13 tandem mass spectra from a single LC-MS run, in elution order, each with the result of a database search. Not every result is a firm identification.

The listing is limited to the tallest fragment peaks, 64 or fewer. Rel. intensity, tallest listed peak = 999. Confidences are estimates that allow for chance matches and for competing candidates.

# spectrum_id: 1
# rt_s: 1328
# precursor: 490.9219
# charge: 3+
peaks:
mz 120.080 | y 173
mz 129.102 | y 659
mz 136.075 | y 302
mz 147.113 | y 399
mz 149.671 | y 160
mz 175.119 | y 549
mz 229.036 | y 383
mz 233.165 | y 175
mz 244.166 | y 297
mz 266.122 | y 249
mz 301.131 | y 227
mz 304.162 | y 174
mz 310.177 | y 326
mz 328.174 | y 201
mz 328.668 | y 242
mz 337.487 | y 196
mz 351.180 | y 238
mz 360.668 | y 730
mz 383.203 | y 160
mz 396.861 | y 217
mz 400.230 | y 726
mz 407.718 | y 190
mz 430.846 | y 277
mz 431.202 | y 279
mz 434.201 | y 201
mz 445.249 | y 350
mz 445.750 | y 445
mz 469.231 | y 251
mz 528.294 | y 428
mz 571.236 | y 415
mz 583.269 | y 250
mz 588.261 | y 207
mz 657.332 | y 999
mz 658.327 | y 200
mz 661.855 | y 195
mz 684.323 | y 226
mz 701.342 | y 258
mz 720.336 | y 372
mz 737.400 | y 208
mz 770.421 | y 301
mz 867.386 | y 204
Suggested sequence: QHHGQLLEQPQR
Posterior probability: 0.99
Peak assignments: y5 657.332; y3 400.230; y1 175.119; y4 528.294; b5-NH3 571.236; y6 770.421; b6 701.342; b2 266.122; b6^2 351.180; b6-NH3 684.323; b5 588.261; b7^2 407.718; y3-NH3 383.203

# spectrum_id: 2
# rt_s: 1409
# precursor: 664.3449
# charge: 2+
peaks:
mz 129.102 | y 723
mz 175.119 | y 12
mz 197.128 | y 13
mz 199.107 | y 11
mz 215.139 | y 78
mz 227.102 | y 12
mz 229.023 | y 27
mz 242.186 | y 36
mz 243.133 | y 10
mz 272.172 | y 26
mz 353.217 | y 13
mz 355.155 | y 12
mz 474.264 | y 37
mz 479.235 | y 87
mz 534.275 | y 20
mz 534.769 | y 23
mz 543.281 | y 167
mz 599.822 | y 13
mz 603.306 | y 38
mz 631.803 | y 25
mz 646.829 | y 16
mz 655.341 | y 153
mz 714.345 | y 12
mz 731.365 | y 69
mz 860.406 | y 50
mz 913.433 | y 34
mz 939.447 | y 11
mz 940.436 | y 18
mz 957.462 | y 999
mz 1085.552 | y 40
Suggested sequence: ELKPEQETTPR
Posterior probability: 0.99
Peak assignments: y8 957.462; y9^2 543.281; precursor-H2O^2 655.341; y8^2 479.235; a2 215.139; y6 731.365; y7 860.406; y9 1085.552; y5 603.306; y4 474.264; internal LK 242.186; y2 272.172; y9-NH3^2 534.769; y9-H2O^2 534.275; y8-NH3 940.436; y10^2 599.822; b3-H2O 353.217; y1 175.119; internal PE 227.102; y6-NH3 714.345; y8-H2O 939.447; internal TP 199.107; b2 243.133

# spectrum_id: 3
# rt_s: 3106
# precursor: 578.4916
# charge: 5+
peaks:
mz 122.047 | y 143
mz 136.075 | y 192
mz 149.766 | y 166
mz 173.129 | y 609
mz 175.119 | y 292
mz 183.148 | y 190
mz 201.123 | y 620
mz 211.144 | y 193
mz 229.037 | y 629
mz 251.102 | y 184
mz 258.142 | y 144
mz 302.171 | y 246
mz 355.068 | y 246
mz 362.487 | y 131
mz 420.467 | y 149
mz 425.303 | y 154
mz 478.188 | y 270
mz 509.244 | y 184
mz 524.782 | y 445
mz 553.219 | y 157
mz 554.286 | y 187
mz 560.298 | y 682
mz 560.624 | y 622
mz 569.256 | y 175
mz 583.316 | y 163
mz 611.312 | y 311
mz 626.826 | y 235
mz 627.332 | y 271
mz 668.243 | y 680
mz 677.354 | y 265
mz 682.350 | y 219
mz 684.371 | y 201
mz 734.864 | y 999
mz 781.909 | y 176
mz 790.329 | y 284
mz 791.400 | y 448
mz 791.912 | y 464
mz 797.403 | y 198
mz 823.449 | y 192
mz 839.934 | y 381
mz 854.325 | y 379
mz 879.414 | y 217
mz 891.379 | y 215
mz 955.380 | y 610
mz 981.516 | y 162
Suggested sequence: DRPLEADGQEVPLDTSGSQARPHLSGR
Posterior probability: 0.90
Peak assignments: y14^2 734.864; y16^3 560.298; y15^2 791.400; y16^2 839.934; b5 611.312; y1 175.119; y12^2 13C 627.332; y13^2 677.354; y12^2 626.826; b6 682.350; y11^2 583.316; internal LSG 258.142

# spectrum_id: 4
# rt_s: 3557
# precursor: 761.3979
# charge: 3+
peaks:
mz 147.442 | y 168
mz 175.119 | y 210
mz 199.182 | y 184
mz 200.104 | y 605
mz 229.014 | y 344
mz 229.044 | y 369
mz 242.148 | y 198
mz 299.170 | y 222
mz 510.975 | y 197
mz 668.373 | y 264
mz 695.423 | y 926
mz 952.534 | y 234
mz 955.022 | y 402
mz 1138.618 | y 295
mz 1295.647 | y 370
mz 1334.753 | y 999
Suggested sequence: AQSSPASATFPVSVQEPPTKPR
Posterior probability: 0.90
Peak assignments: y12 1334.753; y6 695.423; b2 200.104; y18^2 955.022; y10 1138.618; y8 952.534; y1 175.119

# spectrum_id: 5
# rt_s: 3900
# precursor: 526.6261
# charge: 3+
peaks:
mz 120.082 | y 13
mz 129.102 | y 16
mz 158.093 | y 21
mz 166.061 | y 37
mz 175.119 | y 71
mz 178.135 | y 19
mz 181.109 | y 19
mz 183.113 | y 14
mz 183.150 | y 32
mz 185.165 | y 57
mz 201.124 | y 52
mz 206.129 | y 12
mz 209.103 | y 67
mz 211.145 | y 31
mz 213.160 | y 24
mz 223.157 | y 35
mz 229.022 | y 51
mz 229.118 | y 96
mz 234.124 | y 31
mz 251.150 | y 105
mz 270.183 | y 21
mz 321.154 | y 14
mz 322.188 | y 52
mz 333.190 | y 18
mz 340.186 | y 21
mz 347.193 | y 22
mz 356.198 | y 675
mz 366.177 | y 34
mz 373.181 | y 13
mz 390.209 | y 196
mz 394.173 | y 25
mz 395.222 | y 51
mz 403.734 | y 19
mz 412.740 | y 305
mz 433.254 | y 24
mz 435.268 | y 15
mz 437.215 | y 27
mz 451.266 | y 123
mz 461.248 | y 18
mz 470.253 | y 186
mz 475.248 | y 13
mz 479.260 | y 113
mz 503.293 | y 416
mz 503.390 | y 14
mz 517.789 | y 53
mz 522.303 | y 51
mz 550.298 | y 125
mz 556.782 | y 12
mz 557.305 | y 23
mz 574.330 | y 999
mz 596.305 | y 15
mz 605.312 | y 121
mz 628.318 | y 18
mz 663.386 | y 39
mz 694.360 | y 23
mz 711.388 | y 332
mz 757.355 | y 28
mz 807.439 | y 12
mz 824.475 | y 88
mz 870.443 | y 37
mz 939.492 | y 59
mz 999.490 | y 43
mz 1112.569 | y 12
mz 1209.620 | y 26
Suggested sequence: IVGVPLELEQSTHR
Posterior probability: 0.90
Peak assignments: y10^2 605.312; y1 175.119; a2 185.165; y3-H2O 395.222; y8 999.490; y7 870.443; y6 757.355; y10 1209.620; b2 213.160; b3 270.183; y1-NH3 158.093; y5 628.318; y10-H2O^2 596.305; y9 1112.569; y9^2 556.782

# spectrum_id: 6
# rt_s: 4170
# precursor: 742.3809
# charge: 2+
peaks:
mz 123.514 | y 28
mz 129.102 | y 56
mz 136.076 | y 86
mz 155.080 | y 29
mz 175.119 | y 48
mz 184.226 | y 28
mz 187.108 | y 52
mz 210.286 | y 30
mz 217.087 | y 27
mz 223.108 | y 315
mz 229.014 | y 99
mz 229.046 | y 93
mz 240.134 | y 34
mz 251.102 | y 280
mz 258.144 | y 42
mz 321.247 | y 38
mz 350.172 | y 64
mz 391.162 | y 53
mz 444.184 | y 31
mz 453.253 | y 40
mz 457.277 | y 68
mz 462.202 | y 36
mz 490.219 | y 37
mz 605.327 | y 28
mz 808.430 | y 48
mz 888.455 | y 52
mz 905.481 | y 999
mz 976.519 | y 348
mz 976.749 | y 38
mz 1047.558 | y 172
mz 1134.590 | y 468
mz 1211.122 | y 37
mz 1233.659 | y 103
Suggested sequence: SYVSAAPSAFQSLR
Posterior probability: 0.99
Peak assignments: y8 905.481; y11 1134.590; y9 976.519; a2 223.108; b2 251.102; y10 1047.558; y12 1233.659; imm. Y 136.076; b3 350.172; y8-NH3 888.455; internal VS 187.108; y7 808.430; y1 175.119; internal VSA 258.144; internal AAP 240.134

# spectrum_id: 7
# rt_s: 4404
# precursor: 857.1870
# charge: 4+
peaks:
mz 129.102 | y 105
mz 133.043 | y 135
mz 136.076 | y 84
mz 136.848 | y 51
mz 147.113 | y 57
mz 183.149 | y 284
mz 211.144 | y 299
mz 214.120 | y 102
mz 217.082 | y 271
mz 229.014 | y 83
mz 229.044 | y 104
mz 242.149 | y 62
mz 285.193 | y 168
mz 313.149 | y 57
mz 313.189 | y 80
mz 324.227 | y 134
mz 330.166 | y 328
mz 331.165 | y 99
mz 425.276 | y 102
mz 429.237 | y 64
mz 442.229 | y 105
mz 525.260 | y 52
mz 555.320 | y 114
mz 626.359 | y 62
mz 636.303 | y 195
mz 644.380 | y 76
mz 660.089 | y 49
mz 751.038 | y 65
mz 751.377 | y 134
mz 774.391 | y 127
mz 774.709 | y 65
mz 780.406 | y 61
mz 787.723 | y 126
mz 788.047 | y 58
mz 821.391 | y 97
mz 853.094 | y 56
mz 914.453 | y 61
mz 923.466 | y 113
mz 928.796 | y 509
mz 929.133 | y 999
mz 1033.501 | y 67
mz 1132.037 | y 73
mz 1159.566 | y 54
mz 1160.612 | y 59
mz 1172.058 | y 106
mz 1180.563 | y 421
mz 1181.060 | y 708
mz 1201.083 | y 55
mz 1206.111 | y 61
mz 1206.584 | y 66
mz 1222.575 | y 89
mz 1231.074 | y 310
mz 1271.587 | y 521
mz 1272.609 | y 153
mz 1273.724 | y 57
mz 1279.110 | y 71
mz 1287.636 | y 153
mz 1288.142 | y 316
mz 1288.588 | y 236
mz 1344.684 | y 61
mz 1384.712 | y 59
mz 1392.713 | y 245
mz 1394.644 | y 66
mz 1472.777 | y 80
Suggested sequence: TDIVGGVPIITPTQKEEVNEC[Carbamidomethyl]GESIDRNNLK
Posterior probability: 0.90
Peak assignments: y24^3 13C 929.133; y20^2 13C 1181.060; y24^3 928.796; y20^2 1180.563; b3 330.166; y22^2 13C 1288.142; y21^2 1231.074; b2 217.082; y24^2 1392.713; y11-NH3 1288.588; y22^2 1287.636; imm. C(cam) 133.043; internal PII 324.227; y20-NH3^2 1172.058; y1-H2O 129.102; internal VGG 214.120; internal PIIT 425.276; y21-NH3^2 1222.575; internal VGGV 313.189; y5 644.380; y19^2 1132.037; y22-NH3^2 1279.110; b4 429.237; y1 147.113; b6-H2O 525.260

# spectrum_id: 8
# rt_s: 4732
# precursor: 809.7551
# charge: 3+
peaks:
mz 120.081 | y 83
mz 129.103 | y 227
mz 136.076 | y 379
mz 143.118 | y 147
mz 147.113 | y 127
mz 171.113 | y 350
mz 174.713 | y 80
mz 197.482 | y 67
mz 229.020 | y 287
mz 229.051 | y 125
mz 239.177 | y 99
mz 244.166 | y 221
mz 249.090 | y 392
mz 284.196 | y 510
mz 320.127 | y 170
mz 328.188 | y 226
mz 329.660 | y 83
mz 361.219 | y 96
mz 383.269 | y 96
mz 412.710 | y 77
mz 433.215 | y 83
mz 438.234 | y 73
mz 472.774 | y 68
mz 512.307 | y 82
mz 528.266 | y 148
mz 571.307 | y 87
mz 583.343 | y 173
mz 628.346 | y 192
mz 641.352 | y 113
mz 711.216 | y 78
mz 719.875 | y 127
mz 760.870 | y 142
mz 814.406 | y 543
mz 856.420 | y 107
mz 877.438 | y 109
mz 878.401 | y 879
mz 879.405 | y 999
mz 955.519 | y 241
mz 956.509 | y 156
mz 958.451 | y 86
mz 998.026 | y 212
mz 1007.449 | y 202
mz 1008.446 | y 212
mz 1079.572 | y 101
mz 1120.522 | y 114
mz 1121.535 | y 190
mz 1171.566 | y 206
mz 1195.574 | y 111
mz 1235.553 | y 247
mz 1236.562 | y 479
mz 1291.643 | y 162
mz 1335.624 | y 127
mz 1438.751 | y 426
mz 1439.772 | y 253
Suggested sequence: M[Oxidation]TAILQTDVPEEKPFQPELPK
Posterior probability: 0.90
Peak assignments: y12 1438.751; b2 249.090; y8 955.519; y1-H2O 129.103; y2 244.166; y17^2 998.026; y5 583.343; b3 320.127; y1 147.113; y12^2 719.875; y15^2 877.438; imm. F 120.081; b4 433.215
Further peaks fit a co-eluting peptide: AVLVDLEPGTM[Oxidation]DSVR/2 at m/z 809.41, with b2 171.113; b3 284.196; y3 361.219; y8 878.401; y9 1007.449; y10 1120.522; y11 1235.553

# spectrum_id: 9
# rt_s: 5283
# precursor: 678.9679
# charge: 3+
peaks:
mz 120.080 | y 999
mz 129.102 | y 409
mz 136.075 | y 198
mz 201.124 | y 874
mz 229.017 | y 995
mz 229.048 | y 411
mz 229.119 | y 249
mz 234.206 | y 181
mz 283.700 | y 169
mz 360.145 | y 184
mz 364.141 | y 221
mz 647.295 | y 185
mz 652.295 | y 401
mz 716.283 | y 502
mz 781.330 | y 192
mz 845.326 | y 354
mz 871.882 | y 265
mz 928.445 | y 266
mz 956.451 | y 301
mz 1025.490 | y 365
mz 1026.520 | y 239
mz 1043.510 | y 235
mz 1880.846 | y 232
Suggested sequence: DLLEREEASFESC[Carbamidomethyl]FM[Oxidation]R
Posterior probability: 0.90
Peak assignments: imm. F 120.080; a2 201.124; y5 716.283; b9-H2O 1025.490; y6 845.326; b8 956.451; b2 229.119; b9 1043.510; y6-CH4SO 781.330

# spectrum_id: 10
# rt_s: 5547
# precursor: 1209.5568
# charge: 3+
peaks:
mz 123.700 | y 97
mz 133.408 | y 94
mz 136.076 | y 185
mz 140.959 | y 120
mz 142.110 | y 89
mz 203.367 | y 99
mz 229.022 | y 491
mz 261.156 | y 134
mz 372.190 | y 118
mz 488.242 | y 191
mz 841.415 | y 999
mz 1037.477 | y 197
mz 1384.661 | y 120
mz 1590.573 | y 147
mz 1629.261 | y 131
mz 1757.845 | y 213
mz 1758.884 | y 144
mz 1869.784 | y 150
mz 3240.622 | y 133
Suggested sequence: ESKEQQEDSSATSFSDLPLYLDDTVPQQSPER
Posterior probability: 0.60
Also possible: something unlisted (0.40)
Peak assignments: y7 841.415; y15 1757.845; y4 488.242; imm. Y 136.076; b17 1869.784; y12 1384.661

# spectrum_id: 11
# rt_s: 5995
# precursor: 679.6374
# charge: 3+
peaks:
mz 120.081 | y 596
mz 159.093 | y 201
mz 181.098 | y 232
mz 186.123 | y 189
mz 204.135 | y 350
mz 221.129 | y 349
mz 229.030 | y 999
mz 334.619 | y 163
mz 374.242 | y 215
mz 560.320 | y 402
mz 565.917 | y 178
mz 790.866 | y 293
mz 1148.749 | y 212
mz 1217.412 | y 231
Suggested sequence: [Gln->pyro-Glu]-QPTFC[Carbamidomethyl]SHC[Carbamidomethyl]TDFIWGIGK
Posterior probability: 0.90
Peak assignments: imm. F 120.081; y5 560.320; y2 204.135; y13^2 790.866; a2 181.098; b10 1217.412; y4 374.242; imm. W 159.093; y2-H2O 186.123

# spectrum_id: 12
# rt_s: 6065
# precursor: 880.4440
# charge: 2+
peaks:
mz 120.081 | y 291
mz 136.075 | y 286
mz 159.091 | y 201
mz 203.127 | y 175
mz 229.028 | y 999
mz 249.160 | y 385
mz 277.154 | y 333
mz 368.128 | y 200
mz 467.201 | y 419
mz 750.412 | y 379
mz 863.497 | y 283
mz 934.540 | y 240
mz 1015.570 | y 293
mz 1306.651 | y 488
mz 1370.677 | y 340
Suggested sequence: LYIC[Carbamidomethyl]EM[Oxidation]ALALDYLR
Posterior probability: 0.90
Peak assignments: y11-CH4SO 1306.651; a2 249.160; y6 750.412; b2 277.154; imm. Y 136.075; y7 863.497; y8 934.540

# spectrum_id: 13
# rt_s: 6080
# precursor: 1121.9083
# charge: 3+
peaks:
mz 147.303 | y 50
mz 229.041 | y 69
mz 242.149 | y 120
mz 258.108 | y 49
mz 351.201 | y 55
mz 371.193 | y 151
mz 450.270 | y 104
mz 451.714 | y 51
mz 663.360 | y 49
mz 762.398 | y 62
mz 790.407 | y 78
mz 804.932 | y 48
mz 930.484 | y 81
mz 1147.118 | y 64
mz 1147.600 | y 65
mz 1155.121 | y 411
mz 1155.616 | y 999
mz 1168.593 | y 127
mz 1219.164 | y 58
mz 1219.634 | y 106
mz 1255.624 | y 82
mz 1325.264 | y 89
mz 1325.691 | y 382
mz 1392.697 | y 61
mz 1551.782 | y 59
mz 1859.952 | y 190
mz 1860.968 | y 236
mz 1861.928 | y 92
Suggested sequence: LQELC[Carbamidomethyl]APDGAPPGVVPVLSAHSPSLGSEYFIR
Posterior probability: 0.90
Peak assignments: y22^2 13C 1155.616; y22^2 1155.121; y17 13C 1860.968; y17 1859.952; b3 371.193; y10 1168.593; b2 242.149; internal PPGVV 450.270; y11 1255.624; y17^2 930.484; y12 1392.697; y24^2 1219.164; internal PPGV 351.201

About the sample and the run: This sample is of Homo sapiens origin. Sample details: material: frontal cortex; clinical group: Alzheimer's disease. The peptides result from digestion with trypsin. The mass spectrometer used was Orbitrap Eclipse, with HCD as the fragmentation method.